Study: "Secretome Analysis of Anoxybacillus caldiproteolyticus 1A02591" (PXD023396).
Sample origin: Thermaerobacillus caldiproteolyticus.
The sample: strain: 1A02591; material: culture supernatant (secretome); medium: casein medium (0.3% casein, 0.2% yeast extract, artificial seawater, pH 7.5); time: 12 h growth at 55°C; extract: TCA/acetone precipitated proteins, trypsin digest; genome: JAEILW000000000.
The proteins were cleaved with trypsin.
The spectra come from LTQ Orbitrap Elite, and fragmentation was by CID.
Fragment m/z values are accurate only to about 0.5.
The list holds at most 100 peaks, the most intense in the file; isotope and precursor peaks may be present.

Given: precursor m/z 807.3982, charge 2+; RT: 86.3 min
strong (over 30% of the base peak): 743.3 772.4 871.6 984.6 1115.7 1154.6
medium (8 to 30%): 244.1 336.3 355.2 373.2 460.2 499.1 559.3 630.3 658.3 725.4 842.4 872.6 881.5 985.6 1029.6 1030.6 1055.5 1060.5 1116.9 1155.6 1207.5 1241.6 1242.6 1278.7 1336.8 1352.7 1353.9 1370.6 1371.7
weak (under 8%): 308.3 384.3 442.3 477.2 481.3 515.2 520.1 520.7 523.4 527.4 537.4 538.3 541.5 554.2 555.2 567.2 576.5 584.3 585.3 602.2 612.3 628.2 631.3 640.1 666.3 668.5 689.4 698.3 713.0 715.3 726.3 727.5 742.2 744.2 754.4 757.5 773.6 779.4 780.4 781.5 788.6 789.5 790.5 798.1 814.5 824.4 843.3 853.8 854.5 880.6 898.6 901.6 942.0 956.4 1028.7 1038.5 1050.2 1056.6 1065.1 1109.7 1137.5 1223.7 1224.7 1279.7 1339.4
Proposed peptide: DGYYMIVNVVSEPK
Est. probability: 99%
Mods: none
Explained intensity: 76%
Bond coverage: 10 of 13
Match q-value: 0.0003
Neutral mass: 1612.782 Da
Order taken from the database: D1-Y3, P13-K14
Peak identities: 244.1 y2 +PK, 373.2 y3 +E, 460.2 y4 +S, 559.3 y5 +V, 658.3 y6 +V, 772.4 y7 +N, 871.6 y8 +V, 984.6 y9 +I, 1115.7 y10 +M, 1278.7 y11 +Y, 336.3 b3 +DGY, 499.1 b4 +Y, 630.3 b5 +M, 743.3 b6 +I, 842.4 b7 +V, 956.4 b8 +N, 1055.5 b9 +V, 1154.6 b10 +V, 1241.6 b11 +S, 1370.6 b12 +E, 355.2 y3-H2O, 442.3 y4-H2O, 754.4 y7-H2O, 854.5 y8-NH3, 481.3 b4-H2O, 612.3 b5-H2O, 725.4 b6-H2O, 824.4 b7-H2O, 1038.5 b9-NH3, 1137.5 b10-NH3, 1223.7 b11-H2O, 1224.7 b11-NH3, 1352.7 b12-H2O, 602.2 a5, 715.3 a6, 631.3 b5 M+1, 744.2 b6 M+1, 773.6 y7 M+1, 843.3 b7 M+1, 872.6 y8 M+1, 985.6 y9 M+1, 1056.6 b9 M+1, 1155.6 b10 M+1, 1242.6 b11 M+1, 1279.7 y11 M+1, 1353.9 b12-H2O M+1, 1371.7 b12 M+1